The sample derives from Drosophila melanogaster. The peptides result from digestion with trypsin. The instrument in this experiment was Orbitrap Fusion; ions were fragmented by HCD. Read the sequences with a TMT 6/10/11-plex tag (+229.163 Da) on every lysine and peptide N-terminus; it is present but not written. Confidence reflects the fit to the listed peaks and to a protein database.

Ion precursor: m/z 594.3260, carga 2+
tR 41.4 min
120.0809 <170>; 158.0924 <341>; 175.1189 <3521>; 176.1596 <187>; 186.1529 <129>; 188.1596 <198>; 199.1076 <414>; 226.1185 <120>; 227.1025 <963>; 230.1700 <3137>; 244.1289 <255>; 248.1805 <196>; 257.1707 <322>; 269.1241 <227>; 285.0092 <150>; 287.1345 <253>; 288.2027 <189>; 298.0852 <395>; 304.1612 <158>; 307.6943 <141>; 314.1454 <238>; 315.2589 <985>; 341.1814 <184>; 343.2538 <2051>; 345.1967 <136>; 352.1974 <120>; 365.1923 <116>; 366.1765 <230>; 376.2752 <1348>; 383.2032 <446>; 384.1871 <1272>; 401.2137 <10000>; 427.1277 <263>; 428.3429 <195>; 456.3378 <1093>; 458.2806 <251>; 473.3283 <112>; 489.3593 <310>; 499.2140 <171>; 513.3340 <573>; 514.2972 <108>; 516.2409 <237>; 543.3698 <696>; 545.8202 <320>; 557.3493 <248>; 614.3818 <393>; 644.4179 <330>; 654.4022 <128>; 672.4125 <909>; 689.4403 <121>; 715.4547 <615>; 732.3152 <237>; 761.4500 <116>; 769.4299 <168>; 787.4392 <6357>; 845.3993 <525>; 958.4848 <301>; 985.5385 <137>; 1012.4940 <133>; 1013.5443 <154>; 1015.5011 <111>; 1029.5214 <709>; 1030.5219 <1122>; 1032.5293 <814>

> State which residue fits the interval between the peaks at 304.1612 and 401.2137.
The spacing of 97.0525 matches proline (P), whose residue mass is 97.0528.

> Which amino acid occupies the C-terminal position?
Arginine, R.

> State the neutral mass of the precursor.
Neutral mass: 1186.637 Da; formula: (m/z − 1.00728) × 2.

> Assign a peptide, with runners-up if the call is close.
LLSEDPER (prob. 99%)

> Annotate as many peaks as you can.
158.0924 -> y1-NH3, 175.1189 -> y1, 199.1076 -> int. PE-CO, 227.1025 -> int. PE, 230.1700 -> cleaved tag, 287.1345 -> y2-NH3, 304.1612 -> y2, 315.2589 -> a1, 343.2538 -> b1, 383.2032 -> y3-H2O, 384.1871 -> y3-NH3, 401.2137 -> y3, 428.3429 -> a2, 456.3378 -> b2, 499.2140 -> y4-NH3, 516.2409 -> y4, 543.3698 -> b3, 644.4179 -> a4, 654.4022 -> b4-H2O, 672.4125 -> b4, 732.3152 -> y6, 769.4299 -> b5-H2O, 787.4392 -> b5, 845.3993 -> y7

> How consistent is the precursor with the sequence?
Against the calculated m/z of 594.3271, the error is -1.9 ppm.

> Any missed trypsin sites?
Zero.

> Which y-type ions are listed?
y1, y2, y3, y4, y6 and y7.